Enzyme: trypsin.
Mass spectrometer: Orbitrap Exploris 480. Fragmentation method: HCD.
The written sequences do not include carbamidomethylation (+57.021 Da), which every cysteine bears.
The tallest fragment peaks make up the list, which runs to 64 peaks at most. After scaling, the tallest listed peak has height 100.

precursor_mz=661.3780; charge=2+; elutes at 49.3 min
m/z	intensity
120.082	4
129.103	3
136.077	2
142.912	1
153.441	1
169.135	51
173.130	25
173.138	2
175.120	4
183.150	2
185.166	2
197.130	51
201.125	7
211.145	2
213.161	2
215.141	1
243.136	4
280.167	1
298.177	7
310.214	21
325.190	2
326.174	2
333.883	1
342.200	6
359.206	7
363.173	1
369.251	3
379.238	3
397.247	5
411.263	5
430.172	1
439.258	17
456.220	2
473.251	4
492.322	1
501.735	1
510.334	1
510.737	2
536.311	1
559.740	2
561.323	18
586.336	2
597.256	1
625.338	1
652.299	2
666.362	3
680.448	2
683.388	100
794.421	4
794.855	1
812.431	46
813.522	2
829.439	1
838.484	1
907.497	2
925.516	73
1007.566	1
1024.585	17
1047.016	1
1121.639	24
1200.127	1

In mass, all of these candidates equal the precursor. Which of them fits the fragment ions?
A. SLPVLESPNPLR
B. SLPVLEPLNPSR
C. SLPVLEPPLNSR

It is B, SLPVLEPLNPSR.

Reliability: near certain
Marked peaks:
- 169.135: internal PV-CO
- 173.130: a2
- 175.120: y1
- 183.150: internal LP-CO
- 185.166: internal VL-CO
- 197.130: internal PV
- 201.125: b2
- 211.145: internal LP
- 213.161: internal VL
- 215.141: internal LE-CO
- 243.136: internal LE
- 280.167: b3-H2O
- 298.177: b3
- 310.214: internal LPV
- 325.190: internal PLN
- 342.200: y6^2
- 359.206: y3
- 369.251: a4
- 379.238: b4-H2O
- 397.247: b4
- 439.258: internal PVLE
- 456.220: y4-NH3
- 473.251: y4
- 492.322: b5-H2O
- 510.334: b5
- 536.311: internal PVLEP
- 561.323: y10^2
- 586.336: y5
- 666.362: y6-NH3
- 683.388: y6
- 794.421: y7-H2O
- 812.431: y7
- 907.497: y8-H2O
- 925.516: y8
- 1007.566: y9-NH3
- 1024.585: y9
- 1121.639: y10